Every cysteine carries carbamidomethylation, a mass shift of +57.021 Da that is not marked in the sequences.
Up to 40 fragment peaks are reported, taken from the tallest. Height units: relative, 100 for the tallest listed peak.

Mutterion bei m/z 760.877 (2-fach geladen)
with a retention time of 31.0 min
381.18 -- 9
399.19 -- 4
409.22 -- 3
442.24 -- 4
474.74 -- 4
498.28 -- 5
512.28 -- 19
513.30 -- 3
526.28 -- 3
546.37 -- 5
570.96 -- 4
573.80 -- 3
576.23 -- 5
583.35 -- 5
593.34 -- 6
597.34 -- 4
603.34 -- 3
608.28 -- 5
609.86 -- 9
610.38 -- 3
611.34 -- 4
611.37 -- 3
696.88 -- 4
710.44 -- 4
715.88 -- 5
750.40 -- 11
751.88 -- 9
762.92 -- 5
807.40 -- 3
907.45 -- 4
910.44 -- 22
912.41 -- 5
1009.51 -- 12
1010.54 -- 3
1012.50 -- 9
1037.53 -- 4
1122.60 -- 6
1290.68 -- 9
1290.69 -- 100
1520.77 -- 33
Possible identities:
#1 ETPAIVCFGDKQR | 90%
Mods: only the fixed ones
Elemental formula: C65H105N19O21S
Calculated mass: 1519.7453 Da
Share of listed intensity explained: 42%
Cleavages seen: 6 of 12
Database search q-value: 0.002
Observed mass: 1519.739 Da
Marked peaks:
m/z 603.34: y5
m/z 750.40: y6 +F
m/z 910.44: y7 +C
m/z 1009.51: y8 +V
m/z 1122.60: y9 +I
m/z 1290.68: y11 +PA
m/z 399.19: b4
m/z 512.28: b5 +I
m/z 611.34: b6 +V
m/z 381.18: b4-H2O
m/z 593.34: b6-H2O
m/z 583.35: a6
m/z 751.88: precursor-H2O++
m/z 1520.77: precursor

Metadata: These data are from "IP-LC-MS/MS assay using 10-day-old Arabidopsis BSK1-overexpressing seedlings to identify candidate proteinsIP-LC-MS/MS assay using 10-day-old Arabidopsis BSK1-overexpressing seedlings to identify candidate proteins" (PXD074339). The sample originates from Arabidopsis thaliana. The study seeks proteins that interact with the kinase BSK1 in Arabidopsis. Sample details: material: seedlings; time: 10 days; extract: anti-GFP immunoprecipitation. Protease: trypsin. Run on timsTOF Pro, fragmented with CID.